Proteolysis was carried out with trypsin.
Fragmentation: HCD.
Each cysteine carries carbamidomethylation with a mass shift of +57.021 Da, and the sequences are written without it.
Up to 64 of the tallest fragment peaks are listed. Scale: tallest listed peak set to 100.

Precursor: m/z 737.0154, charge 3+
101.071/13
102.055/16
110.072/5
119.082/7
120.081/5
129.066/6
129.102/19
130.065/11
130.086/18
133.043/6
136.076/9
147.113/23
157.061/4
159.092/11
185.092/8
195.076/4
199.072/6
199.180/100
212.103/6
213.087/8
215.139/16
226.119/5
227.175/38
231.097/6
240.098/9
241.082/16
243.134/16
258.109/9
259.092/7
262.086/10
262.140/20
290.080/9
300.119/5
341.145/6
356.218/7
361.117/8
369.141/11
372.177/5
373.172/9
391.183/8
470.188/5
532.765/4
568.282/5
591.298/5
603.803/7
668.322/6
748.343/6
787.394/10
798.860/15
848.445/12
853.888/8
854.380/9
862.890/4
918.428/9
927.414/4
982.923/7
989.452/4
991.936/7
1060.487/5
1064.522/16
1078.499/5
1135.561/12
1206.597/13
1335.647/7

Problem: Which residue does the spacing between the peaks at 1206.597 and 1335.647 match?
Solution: The separation is 129.050, consistent with glutamate (E) at residue mass 129.043.

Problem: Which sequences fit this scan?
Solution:
1) LLEEQTCEAASETRSIEDK [99%]

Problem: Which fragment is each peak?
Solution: 199.180 [a2] | 227.175 [b2] | 147.113 [y1] | 262.140 [y2] | 129.102 [y1-H2O] | 130.086 [y1-NH3] | 241.082 [internal EE-H2O] | 243.134 [internal LE] | 1064.522 [y9] | 102.055 [imm(E)] | 215.139 [internal LE-CO] | 798.860 [y14++] | 1206.597 [y11] | 101.071 [imm(Q)] | 1135.561 [y10] | 848.445 [y7] | 262.086 [internal TC] | 854.380 [y15-NH3++] | 240.098 [internal EQ-H2O] | 373.172 [y3-H2O] | 258.109 [internal EQ] | 290.080 [internal CE] | 213.087 [internal ET-H2O] | 853.888 [y15-H2O++] | 361.117 [internal CEA] | 391.183 [y3] | 603.803 [y11++] | 259.092 [internal EE] | 991.936 [y17++] | 356.218 [b3] | 1335.647 [y12] | 982.923 [y17-H2O++] | 748.343 [y13++] | 231.097 [internal ET] | 668.322 [y12++] | 133.043 [imm(C(cam))] | 372.177 [internal LEE] | 568.282 [y10++] | 591.298 [y5] | 532.765 [y9++] | 927.414 [y16++] | 862.890 [y15++]

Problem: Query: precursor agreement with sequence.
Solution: Since the calculated m/z is 737.0145, the error works out to +1.3 ppm.

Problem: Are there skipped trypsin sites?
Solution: 1 skipped, after R14.

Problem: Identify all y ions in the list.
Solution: y1, y2, y3, y5, y7, y9, y10, y11, y12, y13, y14, y15, y16 and y17.

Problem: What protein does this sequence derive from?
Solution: A-kinase anchor protein 8 (Akap8, Q9DBR0), residues 620 to 638.